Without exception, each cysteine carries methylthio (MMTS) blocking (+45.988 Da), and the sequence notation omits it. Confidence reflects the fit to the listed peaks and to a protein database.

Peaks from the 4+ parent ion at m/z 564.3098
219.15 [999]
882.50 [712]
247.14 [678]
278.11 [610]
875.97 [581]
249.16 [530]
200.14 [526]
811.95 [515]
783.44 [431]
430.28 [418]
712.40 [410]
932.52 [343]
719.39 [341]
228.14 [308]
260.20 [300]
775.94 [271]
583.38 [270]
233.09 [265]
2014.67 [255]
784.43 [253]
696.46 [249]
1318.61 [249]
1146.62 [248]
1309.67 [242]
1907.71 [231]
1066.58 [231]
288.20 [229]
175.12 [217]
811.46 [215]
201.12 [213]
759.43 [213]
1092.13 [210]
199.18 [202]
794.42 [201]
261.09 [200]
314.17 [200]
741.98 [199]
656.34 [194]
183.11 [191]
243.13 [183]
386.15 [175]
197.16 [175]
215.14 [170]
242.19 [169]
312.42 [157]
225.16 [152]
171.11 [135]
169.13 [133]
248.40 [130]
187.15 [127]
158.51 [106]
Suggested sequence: IYNLEAIKYELDREIMLK [very likely]
Error: +1.0 ppm | Explained intensity: 23% | Bonds covered: 8 of 17 | Protein's organism: Diaphorina citri | Measured neutral mass: 2253.210 Da | Order not fixed by the main ion series: I1-N3, E10-M16, L17-K18
Interpreted peaks: y14^2+ at 875.97 | a2 at 249.16 | y15^2+ at 932.52 | y11^2+ at 719.39 | y2 at 260.20 | y12^2+ at 775.94 | y9 at 1146.62 | y10 at 1309.67 | y13^2+ at 811.46 | int. LEA at 314.17 | y2-H2O at 242.19

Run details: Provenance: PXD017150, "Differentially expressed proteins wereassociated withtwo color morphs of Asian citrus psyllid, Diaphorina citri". Sample organism: Diaphorina citri. Enzymatic digestion was performed using trypsin. Mass spectrometer used: Q Exactive.